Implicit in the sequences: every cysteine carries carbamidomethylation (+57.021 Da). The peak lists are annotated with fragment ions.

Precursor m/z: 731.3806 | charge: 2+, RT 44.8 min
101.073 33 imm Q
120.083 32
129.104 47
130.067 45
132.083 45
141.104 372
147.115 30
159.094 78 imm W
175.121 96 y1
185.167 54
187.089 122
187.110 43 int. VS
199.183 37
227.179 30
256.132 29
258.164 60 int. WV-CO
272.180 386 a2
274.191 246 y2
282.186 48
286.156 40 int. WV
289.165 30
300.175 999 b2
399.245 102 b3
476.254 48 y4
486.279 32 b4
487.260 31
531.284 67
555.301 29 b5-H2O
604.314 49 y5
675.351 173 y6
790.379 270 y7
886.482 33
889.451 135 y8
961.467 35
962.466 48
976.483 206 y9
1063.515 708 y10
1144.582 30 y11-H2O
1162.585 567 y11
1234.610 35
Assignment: LWVSSVDAQSDVR
Conf.: 99%
Modified residues: none
Molecular formula: C63H100N18O22
Calculated monoisotopic mass: 1460.7260 Da
Share of listed intensity explained: 79%
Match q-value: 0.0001
Taxon: Carnobacterium maltaromaticum
Precursor neutral mass: 1460.747 Da
Residues whose order the peaks leave open: L1-W2, S10-D11

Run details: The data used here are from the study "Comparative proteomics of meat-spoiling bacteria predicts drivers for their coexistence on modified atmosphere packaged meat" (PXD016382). Recorded for this sample: material: bacterial cells; medium: meat simulation medium; time: exponential growth phase. enzyme=trypsin. Instrument = Q Exactive HF-X; fragmentation = HCD.